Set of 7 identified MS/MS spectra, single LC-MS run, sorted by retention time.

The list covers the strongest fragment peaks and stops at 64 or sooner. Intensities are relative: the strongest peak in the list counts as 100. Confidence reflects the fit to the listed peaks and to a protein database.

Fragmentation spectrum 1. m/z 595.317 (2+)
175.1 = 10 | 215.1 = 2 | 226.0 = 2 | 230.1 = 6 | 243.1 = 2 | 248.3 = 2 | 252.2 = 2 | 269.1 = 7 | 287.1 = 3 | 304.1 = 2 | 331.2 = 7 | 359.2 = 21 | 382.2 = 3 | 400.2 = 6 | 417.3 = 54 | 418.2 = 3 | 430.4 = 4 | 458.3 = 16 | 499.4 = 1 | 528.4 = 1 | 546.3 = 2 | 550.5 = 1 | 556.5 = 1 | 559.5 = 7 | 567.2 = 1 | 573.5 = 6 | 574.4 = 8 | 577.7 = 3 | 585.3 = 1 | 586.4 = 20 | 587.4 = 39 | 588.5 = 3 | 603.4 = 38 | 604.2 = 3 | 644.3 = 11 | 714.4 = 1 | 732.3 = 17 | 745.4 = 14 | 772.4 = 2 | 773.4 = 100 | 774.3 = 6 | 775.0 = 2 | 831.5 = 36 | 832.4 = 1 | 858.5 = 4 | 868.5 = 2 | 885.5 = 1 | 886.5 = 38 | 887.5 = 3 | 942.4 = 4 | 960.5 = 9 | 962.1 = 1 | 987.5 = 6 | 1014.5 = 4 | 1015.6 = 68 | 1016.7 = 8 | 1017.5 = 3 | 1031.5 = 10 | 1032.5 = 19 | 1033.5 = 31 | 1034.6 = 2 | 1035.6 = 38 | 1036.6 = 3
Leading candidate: [+229.1629]-EVEGELER
Confidence: almost certain, 99%
Modified residues: a TMT 6/10/11-plex tag on the N-terminus | Chemical formula: C47[13C]4H85N12[15N]O19 | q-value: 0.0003 | Taxon: Homo sapiens
Identified fragments:
y1 175.1
y2-NH3 287.1
y2 304.1
a1 331.2
b1 359.2
y3-NH3 400.2
y3 417.3
y3 iso1 418.2
a2 430.4
b2 458.3
y4 546.3
a3 559.5
p-H2O++ 586.4
b3 587.4
b3 iso1 588.5
y5 603.4
y5 iso1 604.2
b4 644.3
y6 732.3
a5 745.4
b5 773.4
b5 iso1 774.3
y7 831.5
y7 iso1 832.4
a6 858.5
b6-H2O 868.5
b6 886.5
b6 iso1 887.5
a7 987.5
b7 1015.6
b7 iso1 1016.7

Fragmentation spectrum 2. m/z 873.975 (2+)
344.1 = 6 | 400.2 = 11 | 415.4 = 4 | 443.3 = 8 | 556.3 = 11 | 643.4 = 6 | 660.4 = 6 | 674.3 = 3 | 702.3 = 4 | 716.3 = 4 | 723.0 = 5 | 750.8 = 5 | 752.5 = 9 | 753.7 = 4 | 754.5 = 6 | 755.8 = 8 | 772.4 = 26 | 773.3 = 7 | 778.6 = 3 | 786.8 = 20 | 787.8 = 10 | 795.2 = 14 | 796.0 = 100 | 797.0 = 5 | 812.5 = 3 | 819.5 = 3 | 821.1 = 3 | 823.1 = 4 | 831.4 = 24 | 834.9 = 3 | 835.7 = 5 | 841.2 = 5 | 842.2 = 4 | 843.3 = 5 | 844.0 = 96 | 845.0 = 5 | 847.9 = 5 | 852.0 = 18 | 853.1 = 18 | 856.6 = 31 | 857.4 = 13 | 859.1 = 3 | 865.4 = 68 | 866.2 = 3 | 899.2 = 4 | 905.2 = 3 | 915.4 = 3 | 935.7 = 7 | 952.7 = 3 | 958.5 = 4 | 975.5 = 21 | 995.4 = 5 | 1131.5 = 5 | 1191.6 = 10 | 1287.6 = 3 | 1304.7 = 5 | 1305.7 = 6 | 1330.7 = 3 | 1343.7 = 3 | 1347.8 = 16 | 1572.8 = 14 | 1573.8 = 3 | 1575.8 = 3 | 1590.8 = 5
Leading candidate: [+229.1629]-NVLSEYQQRPQR
Confidence: almost certain, 99%
Modified residues: a TMT 6/10/11-plex tag on the N-terminus | Chemical formula: C72[13C]4H124N23[15N]O23 | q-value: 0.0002 | Taxon: Homo sapiens
Identified fragments:
b1 344.1
y3 400.2
a2 415.4
b2 443.3
y4 or b3 556.3
b4 643.4
b5-H2O 754.5
b5 772.4
b5 iso1 773.3
y6 812.5
p-H2O++ 865.4
b6 935.7
y7-NH3 958.5
y7 975.5
b8 or y9 1191.6
y10-NH3 1287.6
y10 1304.7
b9-NH3 1330.7
b9 1347.8
b11 1572.8
b11 iso1 1573.8

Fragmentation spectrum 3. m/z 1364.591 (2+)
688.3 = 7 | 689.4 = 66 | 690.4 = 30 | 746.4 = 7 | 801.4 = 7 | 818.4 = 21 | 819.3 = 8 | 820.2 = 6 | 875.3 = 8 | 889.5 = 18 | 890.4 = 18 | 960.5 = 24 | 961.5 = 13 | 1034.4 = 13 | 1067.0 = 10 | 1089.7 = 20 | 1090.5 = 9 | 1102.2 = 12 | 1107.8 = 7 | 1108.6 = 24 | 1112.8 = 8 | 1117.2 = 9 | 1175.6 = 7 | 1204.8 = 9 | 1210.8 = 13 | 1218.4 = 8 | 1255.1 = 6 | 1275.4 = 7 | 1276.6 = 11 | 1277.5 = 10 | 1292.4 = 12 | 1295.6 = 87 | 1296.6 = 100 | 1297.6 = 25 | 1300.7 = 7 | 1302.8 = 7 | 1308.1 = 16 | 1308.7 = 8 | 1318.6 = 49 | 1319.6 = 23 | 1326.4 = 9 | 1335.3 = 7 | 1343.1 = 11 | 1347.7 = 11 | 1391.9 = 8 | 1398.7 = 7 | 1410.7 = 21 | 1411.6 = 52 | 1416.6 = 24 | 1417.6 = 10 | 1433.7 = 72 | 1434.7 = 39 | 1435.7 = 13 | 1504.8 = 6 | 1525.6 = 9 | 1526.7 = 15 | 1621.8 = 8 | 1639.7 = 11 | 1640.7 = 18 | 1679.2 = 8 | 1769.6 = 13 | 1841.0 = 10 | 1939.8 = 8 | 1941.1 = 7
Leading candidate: [+229.1629]-ESQDTVAENDDGGFSEEWEAQR
Confidence: highly likely, 90%
Modified residues: a TMT 6/10/11-plex tag on the N-terminus | Chemical formula: C110[13C]4H167N30[15N]O47 | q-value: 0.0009 | Taxon: Homo sapiens
Identified fragments:
y5 or b4 689.4
y6-NH3 801.4
y6 818.4
y6 iso1 819.3
b6 889.5
b7 960.5
b7 iso1 961.5
y8 1034.4
b8 1089.7
b8 iso1 1090.5
a9 1175.6
y11 1295.6
b10-H2O 1300.7
b10 1318.6
b10 iso1 1319.6
y12 1410.7
b11-NH3 1416.6
b11-NH3 iso1 1417.6
b11 1433.7
b11 iso1 1434.7
y13 1525.6
y14 1639.7

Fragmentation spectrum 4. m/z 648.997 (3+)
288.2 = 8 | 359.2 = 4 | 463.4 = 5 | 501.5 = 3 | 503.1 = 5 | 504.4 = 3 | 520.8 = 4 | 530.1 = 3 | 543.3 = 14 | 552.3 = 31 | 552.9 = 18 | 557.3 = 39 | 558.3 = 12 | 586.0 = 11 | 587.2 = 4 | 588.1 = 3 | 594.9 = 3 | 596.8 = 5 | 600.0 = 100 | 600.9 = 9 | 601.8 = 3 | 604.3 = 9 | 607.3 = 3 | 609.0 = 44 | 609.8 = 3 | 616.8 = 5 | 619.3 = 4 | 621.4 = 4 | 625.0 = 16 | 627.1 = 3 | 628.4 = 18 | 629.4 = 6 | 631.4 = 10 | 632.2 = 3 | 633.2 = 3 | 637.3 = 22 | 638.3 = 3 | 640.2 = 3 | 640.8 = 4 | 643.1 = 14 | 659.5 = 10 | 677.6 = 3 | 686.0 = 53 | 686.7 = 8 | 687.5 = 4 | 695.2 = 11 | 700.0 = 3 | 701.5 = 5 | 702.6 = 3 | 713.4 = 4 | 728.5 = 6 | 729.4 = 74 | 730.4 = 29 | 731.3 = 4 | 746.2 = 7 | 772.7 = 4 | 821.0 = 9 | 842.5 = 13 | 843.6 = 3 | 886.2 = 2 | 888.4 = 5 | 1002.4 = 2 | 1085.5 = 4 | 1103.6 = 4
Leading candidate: [+229.1629]-LC[+57.0215]PQC[+57.0215]NTITAPGDLR
Confidence: almost certain, 99%
Modified residues: a TMT 6/10/11-plex tag on the N-terminus, carbamidomethylation on C2 and carbamidomethylation on C5 | Chemical formula: C78[13C]4H138N23[15N]O26S2 | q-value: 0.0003 | Taxon: Homo sapiens
Identified fragments:
y2 288.2
b7-H2O++ 543.3
b7++ 552.3
y5 557.3
y5 iso1 558.3
b8-H2O++ 600.0
b8++ 609.0
y6 628.4
y6 iso1 629.4
p-H2O+++ 643.1
b9++ 659.5
b10-H2O++ 686.0
b10++ 695.2
b4 728.5
y7 729.4
y7 iso1 730.4
y8 842.5
y8 iso1 843.6
b5 888.4
b6 1002.4
b7-H2O 1085.5
b7 1103.6

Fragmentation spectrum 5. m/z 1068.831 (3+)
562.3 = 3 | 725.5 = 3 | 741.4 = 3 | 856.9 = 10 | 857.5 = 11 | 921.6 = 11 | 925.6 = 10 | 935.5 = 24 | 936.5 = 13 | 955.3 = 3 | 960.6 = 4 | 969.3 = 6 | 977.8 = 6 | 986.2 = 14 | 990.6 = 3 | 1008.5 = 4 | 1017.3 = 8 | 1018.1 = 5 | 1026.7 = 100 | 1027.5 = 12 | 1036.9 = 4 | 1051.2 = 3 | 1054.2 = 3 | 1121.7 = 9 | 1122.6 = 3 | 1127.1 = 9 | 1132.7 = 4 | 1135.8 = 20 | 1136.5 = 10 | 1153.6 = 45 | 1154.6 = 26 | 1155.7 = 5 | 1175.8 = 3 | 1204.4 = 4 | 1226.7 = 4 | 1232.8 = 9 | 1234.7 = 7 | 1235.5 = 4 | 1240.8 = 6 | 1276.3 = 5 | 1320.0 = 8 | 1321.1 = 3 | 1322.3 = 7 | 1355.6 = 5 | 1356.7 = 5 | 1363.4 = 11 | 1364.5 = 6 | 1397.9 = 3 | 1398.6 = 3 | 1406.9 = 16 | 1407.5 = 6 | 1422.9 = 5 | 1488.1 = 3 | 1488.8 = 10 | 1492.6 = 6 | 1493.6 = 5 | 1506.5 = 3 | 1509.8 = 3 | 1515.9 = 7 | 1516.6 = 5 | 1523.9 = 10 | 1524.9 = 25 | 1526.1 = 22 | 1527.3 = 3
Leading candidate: [+229.1629]-YSSSSGGSYEEEK[+229.1629]SDSMPLYSNWR
Confidence: almost certain, 99%
Modified residues: a TMT 6/10/11-plex tag on the N-terminus and a TMT 6/10/11-plex tag on K13 | Chemical formula: C133[13C]8H208N32[15N]2O49S | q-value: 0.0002 | Taxon: Homo sapiens
Identified fragments:
y4 562.3
y5 725.5
b5 741.4
y12++ 856.9
y13++ 921.6
b13++ 925.6
y7 935.5
y7 iso1 936.5
y14++ 986.2
b15++ 1026.7
b17++ 1135.8
y9-NH3 1136.5
y9 1153.6
y9 iso1 1154.6
y19++ 1232.8
b19++ 1240.8
y20++ 1276.3
y21++ 1320.0
b20++ 1322.3
y11 1355.6
y11 iso1 1356.7
b11 or y22++ 1363.4
y23++ 1406.9
b22++ 1422.9
b12 1492.6
b12 iso1 1493.6
b23++ 1515.9

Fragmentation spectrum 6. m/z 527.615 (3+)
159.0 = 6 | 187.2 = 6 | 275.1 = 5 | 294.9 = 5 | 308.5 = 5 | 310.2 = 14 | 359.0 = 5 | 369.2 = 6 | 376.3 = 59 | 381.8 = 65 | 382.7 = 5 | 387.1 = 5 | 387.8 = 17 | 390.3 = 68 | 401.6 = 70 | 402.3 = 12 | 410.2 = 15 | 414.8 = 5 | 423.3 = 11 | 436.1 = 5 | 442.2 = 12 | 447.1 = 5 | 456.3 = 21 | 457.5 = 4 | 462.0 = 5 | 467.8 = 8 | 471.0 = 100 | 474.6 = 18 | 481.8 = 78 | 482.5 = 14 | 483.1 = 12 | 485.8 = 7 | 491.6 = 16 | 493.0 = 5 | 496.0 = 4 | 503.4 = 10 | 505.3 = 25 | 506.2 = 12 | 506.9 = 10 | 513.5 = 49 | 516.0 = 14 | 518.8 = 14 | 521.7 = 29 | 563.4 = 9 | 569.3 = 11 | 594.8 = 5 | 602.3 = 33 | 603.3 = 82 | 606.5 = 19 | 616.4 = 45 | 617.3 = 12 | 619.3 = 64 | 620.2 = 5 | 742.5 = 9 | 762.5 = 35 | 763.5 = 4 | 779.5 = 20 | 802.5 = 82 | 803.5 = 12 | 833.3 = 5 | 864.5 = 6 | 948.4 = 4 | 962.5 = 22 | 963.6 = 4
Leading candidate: [+229.1629]-IC[+57.0215]LWC[+57.0215]NEK[+229.1629]
Confidence: almost certain, 99%
Modified residues: a TMT 6/10/11-plex tag on the N-terminus, carbamidomethylation on C2, carbamidomethylation on C5 and a TMT 6/10/11-plex tag on K8 | Chemical formula: C64[13C]8H115N15[15N]2O18S2 | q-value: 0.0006 | Taxon: Homo sapiens
Identified fragments:
imm W 159.0
y3++ 310.2
y1 376.3
y4++ 390.3
b4++ 401.6
b5++ 481.8
y5++ 483.1
b2 503.4
y2 505.3
p-H2O+++ 521.7
b7++ 603.3
b3 616.4
b3 iso1 617.3
y3 619.3
y3 iso1 620.2
y4 779.5
b4 802.5
b4 iso1 803.5
y5-NH3 948.4
b5 962.5
b5 iso1 963.6

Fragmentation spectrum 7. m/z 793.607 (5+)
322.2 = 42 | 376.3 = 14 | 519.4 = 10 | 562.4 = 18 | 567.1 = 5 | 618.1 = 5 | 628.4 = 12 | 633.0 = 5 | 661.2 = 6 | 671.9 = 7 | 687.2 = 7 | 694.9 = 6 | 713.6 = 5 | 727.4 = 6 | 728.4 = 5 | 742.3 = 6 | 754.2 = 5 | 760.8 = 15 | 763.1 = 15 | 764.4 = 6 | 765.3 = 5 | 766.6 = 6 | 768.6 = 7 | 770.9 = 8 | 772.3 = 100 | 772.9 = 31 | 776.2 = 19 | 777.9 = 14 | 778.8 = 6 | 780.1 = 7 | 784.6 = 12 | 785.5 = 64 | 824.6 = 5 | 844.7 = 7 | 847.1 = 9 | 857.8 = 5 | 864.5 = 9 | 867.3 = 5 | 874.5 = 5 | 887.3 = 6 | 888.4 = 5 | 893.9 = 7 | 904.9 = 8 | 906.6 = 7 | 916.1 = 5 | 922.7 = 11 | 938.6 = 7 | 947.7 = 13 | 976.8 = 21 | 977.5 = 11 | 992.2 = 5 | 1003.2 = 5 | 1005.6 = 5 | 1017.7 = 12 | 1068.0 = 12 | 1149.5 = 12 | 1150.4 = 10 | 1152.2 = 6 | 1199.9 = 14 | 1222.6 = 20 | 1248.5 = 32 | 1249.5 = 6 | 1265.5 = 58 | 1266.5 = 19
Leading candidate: [+229.1629]-GLVEPVNVVDNGDGTHTVTYTPSQEGPYM[+15.9949]VSVK[+229.1629]
Confidence: highly likely, 90%
Modified residues: a TMT 6/10/11-plex tag on the N-terminus, oxidation on M29 and a TMT 6/10/11-plex tag on K33 | Chemical formula: C168[13C]8H277N41[15N]2O58S | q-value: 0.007 | Taxon: Homo sapiens
Identified fragments:
y1 376.3
b8++ 519.4
y3 562.4
b4 628.4
b6 824.6
y14++ 916.1
b7 938.6
y25+++ 976.8
b19++ 1068.0
b20++ 1149.5
b21++ 1199.9
b22++ 1248.5

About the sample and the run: Sample source (organism): Homo sapiens. Sample details: fraction: 2. Proteins were digested with trypsin. Measured on Orbitrap Fusion Lumos (CID). Fragment masses are of low resolution, good to about 0.5 m/z.